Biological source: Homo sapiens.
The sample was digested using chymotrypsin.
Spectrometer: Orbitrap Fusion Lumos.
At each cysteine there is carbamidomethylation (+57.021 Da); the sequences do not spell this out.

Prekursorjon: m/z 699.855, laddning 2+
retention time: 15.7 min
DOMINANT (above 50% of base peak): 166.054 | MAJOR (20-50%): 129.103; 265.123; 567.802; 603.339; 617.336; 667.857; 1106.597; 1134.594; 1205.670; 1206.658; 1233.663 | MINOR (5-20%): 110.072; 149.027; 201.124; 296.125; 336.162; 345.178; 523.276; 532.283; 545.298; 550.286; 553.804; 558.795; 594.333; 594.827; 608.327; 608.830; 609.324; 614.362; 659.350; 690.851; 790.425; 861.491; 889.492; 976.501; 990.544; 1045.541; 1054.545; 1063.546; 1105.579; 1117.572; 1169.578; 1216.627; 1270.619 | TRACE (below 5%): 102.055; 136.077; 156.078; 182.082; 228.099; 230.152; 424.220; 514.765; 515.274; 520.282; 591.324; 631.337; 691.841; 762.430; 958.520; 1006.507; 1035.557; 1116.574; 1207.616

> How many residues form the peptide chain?
Residues: 12.

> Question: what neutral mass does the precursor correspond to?
Neutral mass: 1397.695 Da; formula: (m/z − 1.00728) × 2.

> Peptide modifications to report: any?
Yes. Modification list: oxidation on M12.

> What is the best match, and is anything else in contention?
KTDLRFQSSAVM(ox)
How sure: very high, 99%

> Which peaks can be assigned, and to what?
y1-CH4SO (102.055) | y1 (166.054) | y2-CH4SO (201.124) | b2 (230.152) | y2 (265.123) | y3 (336.162) | b3 (345.178) | b9-H2O++ (523.276) | b9++ (532.283) | b10-H2O++ (558.795) | b10++ (567.802) | b11-H2O++ (608.327) | b11-H2O++ 13C (608.830) | b5 (614.362) | b11++ (617.336) | precursor-CH4SO++ (667.857) | precursor-H2O++ (690.851) | b7 (889.492) | b8-H2O (958.520) | y9-CH4SO (990.544) | b9-H2O (1045.541) | y9 (1054.545) | a10 (1106.597) | b10-NH3 (1117.572) | b10 (1134.594) | y10 (1169.578) | a11 (1205.670) | b11-NH3 (1216.627) | b11 (1233.663) | y11 (1270.619)

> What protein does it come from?
Histone H3.1 (H3C1, P68431), residues 80 to 91; it is shared, with other genes numbering 3.

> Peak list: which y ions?
y1, y2, y3, y9, y10 and y11.